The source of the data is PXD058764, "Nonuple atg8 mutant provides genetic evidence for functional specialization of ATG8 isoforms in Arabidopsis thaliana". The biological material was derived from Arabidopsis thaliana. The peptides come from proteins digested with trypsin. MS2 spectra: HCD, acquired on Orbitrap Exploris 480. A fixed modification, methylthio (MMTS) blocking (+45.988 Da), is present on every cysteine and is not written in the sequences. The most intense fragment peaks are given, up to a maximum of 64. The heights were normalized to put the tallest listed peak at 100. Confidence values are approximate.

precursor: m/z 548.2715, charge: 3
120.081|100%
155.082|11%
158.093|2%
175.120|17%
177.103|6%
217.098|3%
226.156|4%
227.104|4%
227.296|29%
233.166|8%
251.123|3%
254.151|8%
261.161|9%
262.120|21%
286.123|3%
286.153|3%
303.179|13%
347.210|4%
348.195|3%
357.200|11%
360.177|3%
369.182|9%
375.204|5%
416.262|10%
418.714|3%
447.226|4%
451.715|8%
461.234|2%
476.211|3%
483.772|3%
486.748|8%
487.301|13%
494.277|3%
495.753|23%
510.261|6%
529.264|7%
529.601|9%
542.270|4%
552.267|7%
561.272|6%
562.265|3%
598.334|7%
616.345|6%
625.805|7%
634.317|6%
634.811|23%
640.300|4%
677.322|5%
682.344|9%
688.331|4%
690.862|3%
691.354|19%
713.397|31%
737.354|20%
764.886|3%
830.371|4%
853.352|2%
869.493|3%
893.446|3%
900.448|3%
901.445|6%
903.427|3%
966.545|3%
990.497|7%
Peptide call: GGFLFMPGVPEAIQR plus an aluminium ion in place of three protons (+23.958 Da), site not determined - 0.90
Organism: Arabidopsis thaliana; Precursor neutral mass: 1641.793 Da
Marked peaks: 175.120 -> y1 | 303.179 -> y2 | 416.262 -> y3 | 487.301 -> y4 | 640.300 -> y5 | 737.354 -> y6 | 369.182 -> y6^2+ | 418.714 -> y7^2+ | 893.446 -> y8 | 447.226 -> y8^2+ | 990.497 -> y9 | 495.753 -> y9^2+ | 561.272 -> y10^2+ | 634.811 -> y11^2+ | 691.354 -> y12^2+ | 461.234 -> y12^3+ | 764.886 -> y13^2+ | 510.261 -> y13^3+ | 529.264 -> y14^3+ | 262.120 -> b3 | 375.204 -> b4 | 158.093 -> y1-NH3 | 286.153 -> y2-NH3 | 360.177 -> y6-H2O^2+ | 486.748 -> y9-H2O^2+ | 552.267 -> y10-H2O^2+ | 625.805 -> y11-H2O^2+ | 682.344 -> y12-H2O^2+ | 347.210 -> a4 | 542.270 -> p-H2O^3+ | 155.082 -> internal-PG | 233.166 -> internal-FL-CO | 254.151 -> internal-PGV | 261.161 -> internal-FL | 286.123 -> internal-MPG | 120.081 -> Imm-F | 529.601 -> y14^3+ isotope